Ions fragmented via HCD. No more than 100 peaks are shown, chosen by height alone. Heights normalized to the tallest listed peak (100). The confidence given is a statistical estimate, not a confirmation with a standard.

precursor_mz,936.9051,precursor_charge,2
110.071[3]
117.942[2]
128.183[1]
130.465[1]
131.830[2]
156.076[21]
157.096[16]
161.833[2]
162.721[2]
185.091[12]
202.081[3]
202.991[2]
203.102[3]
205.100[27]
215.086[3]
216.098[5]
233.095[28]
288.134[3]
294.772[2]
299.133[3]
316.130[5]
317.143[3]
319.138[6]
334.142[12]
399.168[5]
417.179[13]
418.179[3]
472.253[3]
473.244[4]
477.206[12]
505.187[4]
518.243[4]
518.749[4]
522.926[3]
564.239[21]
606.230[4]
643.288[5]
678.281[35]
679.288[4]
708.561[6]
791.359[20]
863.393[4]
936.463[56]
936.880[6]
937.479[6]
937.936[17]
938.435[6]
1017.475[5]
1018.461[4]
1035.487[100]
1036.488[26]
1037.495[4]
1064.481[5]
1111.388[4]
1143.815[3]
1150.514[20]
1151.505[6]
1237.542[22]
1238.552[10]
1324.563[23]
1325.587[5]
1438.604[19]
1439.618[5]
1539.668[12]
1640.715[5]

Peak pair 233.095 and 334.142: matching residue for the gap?
A gap of 101.047 fits threonine (T), residue mass 101.048.

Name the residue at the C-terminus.
Histidine, written H.

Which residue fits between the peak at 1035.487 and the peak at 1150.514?
The spacing comes out at 115.027. That corresponds to aspartate (D), residue mass 115.027.

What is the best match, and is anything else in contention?
TMTTNSSDPFLNSGTYH
Reliability: very strong

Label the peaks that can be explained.
156.08 [y1]; 319.14 [y2]; 477.21 [y4]; 564.24 [y5]; 678.28 [y6]; 791.36 [y7]; 1035.49 [y9]; 518.24 [y9²⁺]; 1150.51 [y10]; 1237.54 [y11]; 1324.56 [y12]; 1438.60 [y13]; 1539.67 [y14]; 1640.72 [y15]; 233.10 [b2]; 334.14 [b3]; 1017.48 [y9-H2O]; 1018.46 [y9-NH3]; 215.09 [b2-H2O]; 316.13 [b3-H2O]; 417.18 [b4-H2O]; 205.10 [a2]; 185.09 [int TT-H2O]; 202.08 [int NS]; 203.10 [int TT]; 216.10 [int TN]; 299.13 [int TTN-H2O]; 317.14 [int TTN]; 472.25 [int PFLN]; 110.07 [imm(H)]; 418.18 [b4-H2O M+1]; 518.75 [y9²⁺ M+1]; 679.29 [y6 M+1]; 1036.49 [y9 M+1]; 1037.50 [y9 M+2]; 1238.55 [y11 M+1]; 1439.62 [y13 M+1]

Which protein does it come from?
Transcriptional coactivator YAP1 (YAP1, P46937), residues 376 to 392.

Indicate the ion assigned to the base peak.
m/z 1035.487 corresponds to y9, i.e. the last 9 residues (PFLNSGTYH), charge 1+.

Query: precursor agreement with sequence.
The error is -2.1 ppm, given a calculated m/z of 936.9071.